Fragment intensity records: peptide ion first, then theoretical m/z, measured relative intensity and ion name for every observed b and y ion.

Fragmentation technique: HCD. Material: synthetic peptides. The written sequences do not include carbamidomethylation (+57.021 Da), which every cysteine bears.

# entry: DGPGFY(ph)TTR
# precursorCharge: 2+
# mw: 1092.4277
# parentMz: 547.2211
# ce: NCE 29
173.056 <2%> [b2]; 175.119 <2%> [y1]; 270.108 <1%> [b3]; 276.167 <1%> [y2]
327.130 <3%> [b4]; 377.214 <4%> [y3]; 384.160 <2%> [y5^2+]; 412.671 <2%> [y6^2+]
461.197 <100%> [y7^2+]; 474.198 <2%> [b5]; 489.708 <10%> [y8^2+]; 620.244 <27%> [y4]
767.312 <20%> [y5]; 824.334 <33%> [y6]; 921.387 <5%> [y7]

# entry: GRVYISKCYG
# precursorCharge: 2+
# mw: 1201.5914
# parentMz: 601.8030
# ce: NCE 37
214.130 <9%> [b2]; 239.103 <16%> [y2]; 313.198 <6%> [b3]; 399.133 <12%> [y3]
476.262 <25%> [b4]; 482.755 <47%> [b8^2+]; 527.228 <3%> [y4]; 564.287 <7%> [b9^2+]
589.346 <41%> [b5]; 614.260 <3%> [y5]; 676.378 <49%> [b6]; 727.344 <2%> [y6]
804.473 <100%> [b7]; 964.503 <6%> [b8]

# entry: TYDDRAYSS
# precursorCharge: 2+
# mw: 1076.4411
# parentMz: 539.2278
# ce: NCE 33
106.050 <8%> [y1]; 193.082 <11%> [y2]; 265.118 <9%> [b2]; 698.310 <16%> [y6]
813.337 <100%> [y7]; 885.374 <18%> [b7]; 972.406 <7%> [b8]; 976.401 <16%> [y8]

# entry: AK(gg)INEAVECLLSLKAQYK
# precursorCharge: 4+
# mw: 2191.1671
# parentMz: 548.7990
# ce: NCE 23
310.176 <1%> [y2]; 314.182 <3%> [b2]; 335.680 <11%> [b5^2+]; 371.198 <16%> [b6^2+]
408.565 <1%> [y10^3+]; 419.245 <5%> [y7^2+]; 420.732 <5%> [b7^2+]; 427.266 <2%> [b3]
451.580 <6%> [y11^3+]; 475.787 <5%> [y8^2+]; 484.602 <15%> [y12^3+]; 508.281 <4%> [y13^3+]
509.272 <2%> [y4]; 532.329 <5%> [y9^2+]; 541.309 <5%> [b4]; 589.310 <1%> [y15^3+]
612.344 <28%> [y10^2+]; 627.005 <2%> [y16^3+]; 637.367 <1%> [y5]; 670.352 <32%> [b5]
676.866 <100%> [y11^2+]; 678.353 <3%> [b11^2+]; 726.400 <90%> [y12^2+]; 741.389 <33%> [b6]
761.919 <15%> [y13^2+]; 826.440 <2%> [y14^2+]; 837.483 <2%> [y7]; 840.457 <6%> [b7]
950.567 <1%> [y8]

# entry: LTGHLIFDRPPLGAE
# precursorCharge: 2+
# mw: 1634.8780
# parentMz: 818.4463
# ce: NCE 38
148.060 <10%> [y1]; 215.139 <5%> [b2]; 219.098 <3%> [y2]; 409.219 <73%> [b4]
486.256 <9%> [y5]; 522.303 <35%> [b5]; 527.296 <1%> [b9^2+]; 583.309 <69%> [y6]
624.348 <2%> [b11^2+]; 635.388 <6%> [b6]; 682.870 <3%> [y12^2+]; 739.410 <42%> [y7]
782.456 <2%> [b7]; 854.437 <24%> [y8]; 897.483 <2%> [b8]; 1001.505 <79%> [y9]
1053.584 <3%> [b9]; 1114.589 <100%> [y10]; 1227.673 <68%> [y11]; 1364.732 <2%> [y12]
1421.754 <5%> [y13]

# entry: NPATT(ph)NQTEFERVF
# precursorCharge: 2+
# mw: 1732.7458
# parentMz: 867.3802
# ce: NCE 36
166.086 <7%> [y1]; 212.103 <100%> [b2]; 283.140 <43%> [b3]; 384.188 <13%> [b4]
421.256 <41%> [y3]; 550.298 <33%> [y4]; 697.367 <61%> [y5]; 826.409 <52%> [y6]
927.457 <98%> [y7]; 1055.516 <46%> [y8]; 1169.559 <62%> [y9]

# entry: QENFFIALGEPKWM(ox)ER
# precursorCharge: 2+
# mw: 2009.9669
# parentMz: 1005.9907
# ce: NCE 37
175.119 <56%> [y1]; 258.108 <100%> [b2]; 304.162 <25%> [y2]; 372.151 <91%> [b3]
451.197 <6%> [y3]; 519.220 <50%> [b4]; 637.276 <9%> [y4]; 666.288 <22%> [b5]
850.409 <6%> [b7]; 862.424 <72%> [y6]; 1048.488 <53%> [y8]; 1161.572 <38%> [y9]
1232.609 <56%> [y10]; 1345.693 <22%> [y11]; 1492.762 <9%> [y12]

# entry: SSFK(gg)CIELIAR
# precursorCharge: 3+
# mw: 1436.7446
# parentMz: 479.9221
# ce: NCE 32
175.071 <19%> [b2]; 175.119 <32%> [y1]; 180.124 <2%> [y3^2+]; 246.156 <30%> [y2]
359.240 <55%> [y3]; 472.324 <95%> [y4]; 558.813 <8%> [y8^2+]; 564.278 <8%> [b4]
601.367 <100%> [y5]; 632.348 <8%> [y9^2+]; 714.451 <24%> [y6]; 724.308 <19%> [b5]
837.392 <4%> [b6]; 874.482 <24%> [y7]; 966.435 <4%> [b7]

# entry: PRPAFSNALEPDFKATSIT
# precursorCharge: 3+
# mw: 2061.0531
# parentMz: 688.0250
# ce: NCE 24
120.066 <27%> [y1]; 233.150 <6%> [y2]; 254.161 <11%> [b2]; 385.701 <20%> [b7^2+]
421.219 <80%> [b8^2+]; 477.761 <41%> [b9^2+]; 490.258 <73%> [y9^2+]; 542.283 <100%> [b10^2+]
554.780 <2%> [y10^2+]; 569.319 <5%> [b5]; 590.809 <2%> [b11^2+]; 620.361 <3%> [y6]
656.352 <5%> [b6]; 703.862 <2%> [y13^2+]; 747.378 <6%> [y14^2+]; 767.430 <6%> [y7]
770.394 <12%> [b7]; 821.423 <5%> [b15^2+]; 841.432 <43%> [b8]; 871.947 <6%> [b16^2+]
882.457 <7%> [y8]; 915.463 <22%> [b17^2+]; 954.516 <21%> [b9]; 972.005 <20%> [b18^2+]
979.509 <84%> [y9]; 1083.558 <43%> [b10]; 1108.552 <15%> [y10]; 1221.636 <2%> [y11]
1295.638 <2%> [b12]

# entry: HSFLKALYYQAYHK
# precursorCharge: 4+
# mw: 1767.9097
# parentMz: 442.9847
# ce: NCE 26
147.113 <13%> [y1]; 224.121 <7%> [y3^2+]; 225.098 <18%> [b2]; 259.640 <7%> [y4^2+]
284.172 <35%> [y2]; 323.669 <2%> [y5^2+]; 342.695 <13%> [b6^2+]; 372.167 <42%> [b3]
386.198 <2%> [y9^3+]; 399.237 <51%> [b7^2+]; 405.201 <7%> [y6^2+]; 447.235 <51%> [y3]
480.769 <96%> [b8^2+]; 485.251 <49%> [b4]; 486.732 <24%> [y7^2+]; 518.272 <100%> [y4]
543.274 <15%> [y8^2+]; 562.300 <36%> [b9^2+]; 578.793 <16%> [y9^2+]; 613.346 <22%> [b5]
626.330 <4%> [b10^2+]; 642.840 <7%> [y10^2+]; 646.331 <33%> [y5]; 684.383 <9%> [b6]
797.467 <7%> [b7]; 809.394 <22%> [y6]; 960.530 <4%> [b8]; 972.457 <9%> [y7]